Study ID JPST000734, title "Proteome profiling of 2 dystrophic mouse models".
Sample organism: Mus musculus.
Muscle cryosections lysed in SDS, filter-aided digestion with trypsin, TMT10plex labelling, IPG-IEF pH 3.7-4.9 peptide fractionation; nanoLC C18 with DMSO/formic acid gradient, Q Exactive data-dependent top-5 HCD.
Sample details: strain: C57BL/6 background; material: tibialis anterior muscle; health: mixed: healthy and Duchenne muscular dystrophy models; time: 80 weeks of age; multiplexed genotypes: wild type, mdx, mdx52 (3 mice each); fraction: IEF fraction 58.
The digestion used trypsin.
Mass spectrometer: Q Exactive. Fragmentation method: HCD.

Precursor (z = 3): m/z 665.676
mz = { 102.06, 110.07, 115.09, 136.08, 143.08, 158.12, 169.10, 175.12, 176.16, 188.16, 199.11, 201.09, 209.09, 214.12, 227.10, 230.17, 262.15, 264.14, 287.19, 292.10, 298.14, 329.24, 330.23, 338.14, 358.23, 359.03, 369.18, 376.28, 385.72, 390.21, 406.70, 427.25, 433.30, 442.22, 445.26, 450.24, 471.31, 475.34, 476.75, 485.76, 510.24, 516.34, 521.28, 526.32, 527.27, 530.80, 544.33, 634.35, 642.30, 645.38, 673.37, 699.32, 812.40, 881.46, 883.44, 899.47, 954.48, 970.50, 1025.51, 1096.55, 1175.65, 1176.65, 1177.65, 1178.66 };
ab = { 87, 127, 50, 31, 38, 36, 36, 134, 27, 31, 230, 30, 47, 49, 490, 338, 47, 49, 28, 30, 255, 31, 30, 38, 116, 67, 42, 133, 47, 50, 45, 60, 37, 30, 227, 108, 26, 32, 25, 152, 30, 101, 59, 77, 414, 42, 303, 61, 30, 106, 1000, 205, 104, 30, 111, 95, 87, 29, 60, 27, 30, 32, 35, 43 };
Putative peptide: [TMT6plex]-GASVEPEAAAALGDHQSR
Confidence in the match: 99%
Monoisotopic mass: 1994.0020 Da; Matched intensity: 82%; Protein: Nebulin-related-anchoring protein (Nrap, Q80XB4); Location: 1691-1708; Order taken from the database: P6-E7
Peak annotations:
| m/z | ion |
|---|---|
| 673.37 | b5+ |
| 227.10 | internal-EP |
| 527.27 | y4+ |
| 230.17 | cleaved tag |
| 544.33 | b4+ |
| 298.14 | internal-PEA |
| 199.11 | internal-EP-CO |
| 445.26 | b3+ |
| 699.32 | y6+ |
| 175.12 | y1+ |
| 110.07 | imm H |
| 358.23 | b2+ |
| 883.44 | y8+ |
| 645.38 | a5+ |
| 812.40 | y7+ |
| 516.34 | a4+ |
| 899.47 | b7+ |
| 102.06 | imm E |
| 954.48 | y9+ |
| 526.32 | b4-H2O+ |
| 427.25 | b3-H2O+ |
| 1025.51 | y10+ |
| 390.21 | y3+ |
| 115.09 | internal-AA-CO |
| 214.12 | internal-AAA |
| 264.14 | y4++ |
| 209.09 | internal-EP-H2O |
| 262.15 | y2+ |
| 406.70 | y7++ |
| 369.18 | internal-PEAA |
| 143.08 | internal-AA |
| 201.09 | internal-EA |
| 330.23 | a2+ |
| 642.30 | y5+ |
| 510.24 | y4-NH3+ |
| 442.22 | y8++ |
| 881.46 | b7-H2O+ |
| 970.50 | b8+ |
| 287.19 | b1+ |
| 1096.55 | y11+ |